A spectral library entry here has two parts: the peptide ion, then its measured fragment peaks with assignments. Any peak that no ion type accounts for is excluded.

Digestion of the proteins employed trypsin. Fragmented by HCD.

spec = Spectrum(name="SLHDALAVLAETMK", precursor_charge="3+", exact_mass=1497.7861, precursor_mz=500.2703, peaks=[(157.134, 80, "internal AL-CO"), (173.092, 70, "internal AE-CO"), (185.129, 109, "internal AL"), (201.088, 88, "internal AE"), (253.095, 162, "internal HD"), (278.154, 171, "y2"), (284.125, 116, "internal AET-H2O"), (302.136, 174, "internal AET"), (314.174, 48, "internal LAE"), (324.132, 69, "internal HDA"), (338.185, 91, "b3"), (379.201, 337, "y3"), (437.212, 56, "internal LHDA"), (453.208, 242, "b4"), (490.234, 70, "y4-H2O"), (508.248, 271, "y4"), (524.249, 554, "b5"), (579.282, 999, "y5"), (609.335, 80, "a6"), (619.325, 77, "b6-H2O"), (637.332, 456, "b6"), (690.359, 128, "b7-H2O"), (692.367, 943, "y6"), (708.369, 928, "b7"), (791.437, 210, "y7"), (807.433, 246, "b8")])
Confidence: high, 99%

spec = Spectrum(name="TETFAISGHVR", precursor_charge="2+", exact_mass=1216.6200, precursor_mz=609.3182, peaks=[(175.120, 257, "y1"), (203.103, 751, "a2"), (231.098, 826, "b2"), (314.136, 256, "b3-H2O"), (320.162, 156, "internal TFA"), (332.144, 277, "b3"), (468.268, 204, "y4"), (555.302, 962, "y5"), (668.385, 779, "y6"), (739.423, 999, "y7"), (886.491, 534, "y8"), (987.539, 707, "y9")])
Confidence: high, 99%